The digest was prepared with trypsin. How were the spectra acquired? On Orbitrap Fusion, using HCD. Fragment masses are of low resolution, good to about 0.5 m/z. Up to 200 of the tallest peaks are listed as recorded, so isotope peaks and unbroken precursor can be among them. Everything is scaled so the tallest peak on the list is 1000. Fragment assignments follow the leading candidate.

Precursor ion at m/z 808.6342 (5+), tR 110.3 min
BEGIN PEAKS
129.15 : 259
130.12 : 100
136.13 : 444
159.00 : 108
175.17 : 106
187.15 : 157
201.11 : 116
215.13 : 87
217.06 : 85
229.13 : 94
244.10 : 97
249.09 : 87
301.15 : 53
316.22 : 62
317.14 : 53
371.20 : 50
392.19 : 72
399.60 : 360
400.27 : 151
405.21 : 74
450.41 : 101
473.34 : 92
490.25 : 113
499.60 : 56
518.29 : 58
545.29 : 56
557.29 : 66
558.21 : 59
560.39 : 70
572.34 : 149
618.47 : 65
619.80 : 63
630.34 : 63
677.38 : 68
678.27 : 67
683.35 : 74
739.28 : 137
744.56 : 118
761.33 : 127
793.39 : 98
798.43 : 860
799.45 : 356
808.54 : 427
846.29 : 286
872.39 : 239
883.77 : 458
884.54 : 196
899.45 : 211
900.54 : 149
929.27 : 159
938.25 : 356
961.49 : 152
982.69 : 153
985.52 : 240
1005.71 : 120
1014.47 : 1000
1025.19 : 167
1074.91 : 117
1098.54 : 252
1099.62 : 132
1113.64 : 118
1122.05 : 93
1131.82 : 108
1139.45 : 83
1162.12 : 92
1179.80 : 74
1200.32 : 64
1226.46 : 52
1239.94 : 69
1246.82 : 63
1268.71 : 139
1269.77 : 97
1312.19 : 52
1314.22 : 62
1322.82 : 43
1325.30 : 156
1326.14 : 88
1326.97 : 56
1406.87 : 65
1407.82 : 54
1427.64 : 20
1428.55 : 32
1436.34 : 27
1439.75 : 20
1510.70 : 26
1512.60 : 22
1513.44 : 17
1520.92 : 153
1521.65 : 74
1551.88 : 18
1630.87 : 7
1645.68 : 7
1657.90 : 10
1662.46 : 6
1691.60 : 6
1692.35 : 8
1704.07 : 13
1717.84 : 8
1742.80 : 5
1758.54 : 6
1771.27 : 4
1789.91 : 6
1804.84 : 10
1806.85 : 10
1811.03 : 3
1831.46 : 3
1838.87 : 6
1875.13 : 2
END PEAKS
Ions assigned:
| m/z | ion |
|---|---|
| 136.13 | immonium Y |
| 175.17 | y1 |
| 399.60 | y7²⁺ |
| 450.41 | y8²⁺ |
| 473.34 | y4 |
| 557.29 | y10²⁺ |
| 572.34 | y5 |
| 683.35 | y6-H2O |
| 761.33 | b14²⁺ |
| 798.43 | y7 |
| 799.45 | y7 isotope |
| 846.29 | b23³⁺ or b16²⁺ |
| 883.77 | b24³⁺ |
| 899.45 | y8 |
| 900.54 | y8 isotope |
| 938.25 | b25³⁺ |
| 1014.47 | b27³⁺ |
| 1113.64 | y10 |
| 1268.71 | b23²⁺ |
| 1325.30 | b24²⁺ |
| 1406.87 | b25²⁺ |
| 1520.92 | b27²⁺ |
| 1521.65 | b14 |
| 1806.85 | b17 |
Call: GIDQHMLATLRDAVLGDFRPDLTLYLDVTPEVGLKR selected as M+1, probability 0.40
Neutral mass: 4038.135 Da (M+1 peak)